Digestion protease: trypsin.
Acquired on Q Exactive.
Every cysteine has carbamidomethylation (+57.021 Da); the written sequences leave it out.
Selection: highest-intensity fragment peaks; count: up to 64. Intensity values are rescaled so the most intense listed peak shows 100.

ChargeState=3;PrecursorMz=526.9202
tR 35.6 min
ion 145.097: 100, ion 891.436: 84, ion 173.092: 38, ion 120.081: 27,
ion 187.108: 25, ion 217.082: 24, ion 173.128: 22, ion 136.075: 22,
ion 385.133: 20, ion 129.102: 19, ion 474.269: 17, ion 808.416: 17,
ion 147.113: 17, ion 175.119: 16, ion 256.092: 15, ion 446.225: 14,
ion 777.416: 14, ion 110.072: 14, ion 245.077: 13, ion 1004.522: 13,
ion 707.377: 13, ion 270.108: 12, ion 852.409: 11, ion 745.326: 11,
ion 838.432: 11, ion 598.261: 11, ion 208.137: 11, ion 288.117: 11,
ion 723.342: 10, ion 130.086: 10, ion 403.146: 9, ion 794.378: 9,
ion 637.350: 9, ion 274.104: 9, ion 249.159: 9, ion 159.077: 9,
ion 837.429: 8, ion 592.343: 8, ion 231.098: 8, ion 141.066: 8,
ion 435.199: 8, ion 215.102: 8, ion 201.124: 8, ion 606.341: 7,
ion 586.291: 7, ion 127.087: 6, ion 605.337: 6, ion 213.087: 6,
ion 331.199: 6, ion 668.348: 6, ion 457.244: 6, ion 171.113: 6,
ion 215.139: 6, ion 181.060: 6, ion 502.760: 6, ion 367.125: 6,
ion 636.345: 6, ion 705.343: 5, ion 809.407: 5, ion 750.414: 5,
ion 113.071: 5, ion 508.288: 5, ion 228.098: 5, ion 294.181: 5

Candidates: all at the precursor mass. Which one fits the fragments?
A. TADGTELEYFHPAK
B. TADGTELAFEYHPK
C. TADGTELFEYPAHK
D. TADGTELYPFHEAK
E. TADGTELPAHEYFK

E (TADGTELPAHEYFK).

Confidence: almost certain
Fragment ions:
147.113  y1
294.181  y2
457.244  y3
586.291  y4
723.342  y5
794.378  y6
891.436  y7
446.225  y7++
1004.522  y8
502.760  y8++
173.092  b2
288.117  b3
129.102  y1-H2O
130.086  y1-NH3
705.343  y5-H2O
270.108  b3-H2O
145.097  a2
141.066  internal GT-H2O
159.077  internal GT
213.087  internal TE-H2O
231.098  internal TE
256.092  internal DGT-H2O
274.104  internal DGT
403.146  internal DGTE
435.199  internal PAHE
598.261  internal PAHEY
745.326  internal PAHEYF
110.072  immonium H
120.081  immonium F
136.075  immonium Y